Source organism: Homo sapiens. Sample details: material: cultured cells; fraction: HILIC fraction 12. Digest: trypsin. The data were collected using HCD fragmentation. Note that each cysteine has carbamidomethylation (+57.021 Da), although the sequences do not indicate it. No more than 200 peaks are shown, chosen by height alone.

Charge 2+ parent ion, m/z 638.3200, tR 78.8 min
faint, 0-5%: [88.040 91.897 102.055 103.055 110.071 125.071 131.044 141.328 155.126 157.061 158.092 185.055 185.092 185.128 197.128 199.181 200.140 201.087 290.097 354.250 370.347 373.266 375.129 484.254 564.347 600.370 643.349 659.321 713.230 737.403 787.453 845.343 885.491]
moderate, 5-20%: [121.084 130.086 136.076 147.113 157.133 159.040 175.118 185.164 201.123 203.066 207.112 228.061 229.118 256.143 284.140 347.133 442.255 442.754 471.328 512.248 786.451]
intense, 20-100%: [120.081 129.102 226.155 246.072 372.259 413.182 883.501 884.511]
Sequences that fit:
1) [+43.0058]-DSFPWEVPKK [99%]
Formula: C60H86N14O17
Theoretical neutral mass: 1274.6295 Da
Explained intensity: 79%
Stretches of unproven order: P8-K9
Peaks accounted for:
* 88.04 = imm D
* 102.06 = imm E
* 120.08 = imm F
* 121.08 = imm F 13C
* 129.10 = y1-H2O
* 130.09 = y1-NH3
* 131.04 = a1
* 147.11 = y1
* 159.04 = b1
* 197.13 = int. VP
* 201.12 = int. EV-CO
* 226.16 = int. PK
* 228.06 = b2-H2O
* 229.12 = int. EV
* 246.07 = b2
* 256.14 = int. PW-CO
* 284.14 = int. PW
* 354.25 = y3-H2O
* 372.26 = y3
* 373.27 = y3 13C
* 375.13 = b3-H2O
* 413.18 = int. PWE
* 442.26 = y7(2+)
* 442.75 = y7(2+) 13C
* 471.33 = y4
* 512.25 = int. PWEV
* 600.37 = y5
* 786.45 = y6
* 787.45 = y6 13C
* 883.50 = y7
* 884.51 = y7 13C